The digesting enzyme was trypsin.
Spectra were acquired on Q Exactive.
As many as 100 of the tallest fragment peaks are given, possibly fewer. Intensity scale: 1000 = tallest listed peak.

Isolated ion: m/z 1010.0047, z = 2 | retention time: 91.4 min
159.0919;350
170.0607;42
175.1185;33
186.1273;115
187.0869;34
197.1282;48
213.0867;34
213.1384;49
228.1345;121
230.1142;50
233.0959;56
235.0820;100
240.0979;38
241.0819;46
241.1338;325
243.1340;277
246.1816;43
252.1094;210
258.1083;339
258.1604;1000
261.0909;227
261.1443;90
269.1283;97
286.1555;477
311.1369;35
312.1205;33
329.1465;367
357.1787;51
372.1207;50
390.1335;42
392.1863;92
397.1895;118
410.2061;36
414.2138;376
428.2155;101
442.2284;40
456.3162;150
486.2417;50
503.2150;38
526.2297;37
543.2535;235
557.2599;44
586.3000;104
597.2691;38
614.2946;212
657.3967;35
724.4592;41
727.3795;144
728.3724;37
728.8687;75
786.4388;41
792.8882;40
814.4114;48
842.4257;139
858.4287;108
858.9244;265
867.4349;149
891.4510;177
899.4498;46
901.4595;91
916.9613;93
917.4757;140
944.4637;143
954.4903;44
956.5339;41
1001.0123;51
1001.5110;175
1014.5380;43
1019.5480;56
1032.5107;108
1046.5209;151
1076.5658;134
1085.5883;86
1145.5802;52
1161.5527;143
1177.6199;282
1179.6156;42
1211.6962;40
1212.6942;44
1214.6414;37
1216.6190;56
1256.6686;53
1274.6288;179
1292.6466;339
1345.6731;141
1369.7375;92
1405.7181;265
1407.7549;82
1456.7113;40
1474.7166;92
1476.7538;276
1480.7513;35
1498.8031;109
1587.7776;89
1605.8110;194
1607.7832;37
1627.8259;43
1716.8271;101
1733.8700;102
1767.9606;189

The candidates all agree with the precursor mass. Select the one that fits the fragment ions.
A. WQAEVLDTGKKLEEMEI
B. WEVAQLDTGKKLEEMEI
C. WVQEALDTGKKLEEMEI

C, namely WVQEALDTGKKLEEMEI.

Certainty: high, 99%
Identified fragments: 258.1604 -> a2, 286.1555 -> b2, 414.2138 -> b3, 329.1465 -> internal QEA, 159.0919 -> immonium W, 258.1083 -> internal QE, 1292.6466 -> y11, 1177.6199 -> y10, 243.1340 -> y2-H2O, 1476.7538 -> y13, 1405.7181 -> y12, 858.9244 -> y15-NH3^2+, 543.2535 -> b4, 261.0909 -> internal EM, 614.2946 -> b5, 1605.8110 -> y14, 1274.6288 -> y11-H2O, 891.4510 -> y7, 1001.5110 -> p-NH3^2+, 867.4349 -> y15^2+, 727.3795 -> b6, 944.4637 -> b16^2+, 1076.5658 -> y9, 228.1345 -> internal VQ, 397.1895 -> b3-NH3, 1498.8031 -> b13, 858.4287 -> y15-H2O^2+, 586.3000 -> a5, 1733.8700 -> y15, 428.2155 -> internal VQEA, 1716.8271 -> y15-NH3, 916.9613 -> y16^2+, 1369.7375 -> b12, 392.1863 -> y3, 261.1443 -> y2, 1587.7776 -> y14-H2O, 233.0959 -> internal EM-CO, 1019.5480 -> y8, 1256.6686 -> b11, 357.1787 -> internal VQE, 1001.0123 -> p-H2O^2+, 372.1207 -> internal EEM-H2O, 230.1142 -> internal QE-CO, 814.4114 -> b14^2+, 1627.8259 -> b14, 390.1335 -> internal EEM, 442.2284 -> internal QEAL, 597.2691 -> b5-NH3, 503.2150 -> y4-H2O, 240.0979 -> internal QE-H2O, 526.2297 -> b4-NH3, 311.1369 -> internal QEA-H2O